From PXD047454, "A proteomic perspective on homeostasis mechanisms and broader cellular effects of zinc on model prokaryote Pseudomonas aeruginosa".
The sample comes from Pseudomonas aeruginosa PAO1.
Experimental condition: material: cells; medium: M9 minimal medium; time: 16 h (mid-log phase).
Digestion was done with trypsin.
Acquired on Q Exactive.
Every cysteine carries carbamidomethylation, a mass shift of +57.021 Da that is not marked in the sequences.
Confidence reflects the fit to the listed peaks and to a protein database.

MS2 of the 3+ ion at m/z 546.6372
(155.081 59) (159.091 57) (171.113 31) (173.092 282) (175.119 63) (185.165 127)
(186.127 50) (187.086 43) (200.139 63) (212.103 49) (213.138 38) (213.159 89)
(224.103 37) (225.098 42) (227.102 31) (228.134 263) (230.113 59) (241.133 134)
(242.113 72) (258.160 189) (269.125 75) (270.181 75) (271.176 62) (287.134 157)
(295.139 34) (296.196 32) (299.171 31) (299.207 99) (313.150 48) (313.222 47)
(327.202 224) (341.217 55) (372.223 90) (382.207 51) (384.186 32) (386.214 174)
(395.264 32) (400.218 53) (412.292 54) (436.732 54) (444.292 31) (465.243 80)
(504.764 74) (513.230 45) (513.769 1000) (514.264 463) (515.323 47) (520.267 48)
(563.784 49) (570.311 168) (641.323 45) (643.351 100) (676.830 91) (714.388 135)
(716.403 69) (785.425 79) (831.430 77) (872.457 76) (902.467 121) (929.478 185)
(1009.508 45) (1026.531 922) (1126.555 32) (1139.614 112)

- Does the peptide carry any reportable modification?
  Negative.

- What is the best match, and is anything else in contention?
  TAGGIVLPGSAAEKPNR - 99%

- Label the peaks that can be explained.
  155.081: b2-H2O
171.113: int(GI)
173.092: b2
175.119: y1
185.165: int(IV-CO)
212.103: b3-H2O
213.159: int(IV)
224.103: int(PGS-H2O)
228.134: int(GGI)
230.113: b3
242.113: int(PGS)
269.125: b4-H2O
270.181: int(GIV)
287.134: b4
299.171: int(AGGI)
313.150: int(PGSA)
327.202: int(GGIV)
372.223: a5
382.207: b5-H2O
384.186: int(PGSAA)
386.214: y3
400.218: b5
436.732: y8²⁺
465.243: y9²⁺
504.764: y10-H2O²⁺
513.230: int(PGSAAE)
513.769: y10²⁺
570.311: y11²⁺
643.351: y5
714.388: y6
785.425: y7
872.457: y8
929.478: y9
1009.508: y10-NH3
1026.531: y10
1139.614: y11

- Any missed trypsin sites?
  No, none.

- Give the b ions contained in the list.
  b2, b3, b4 and b5.

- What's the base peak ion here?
  The peak at m/z 513.769 is the ion y10²⁺, which here means the last 10 residues (PGSAAEKPNR), charge 2+.

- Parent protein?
  Co-chaperonin GroES (groES, P30720), residues 21 to 37.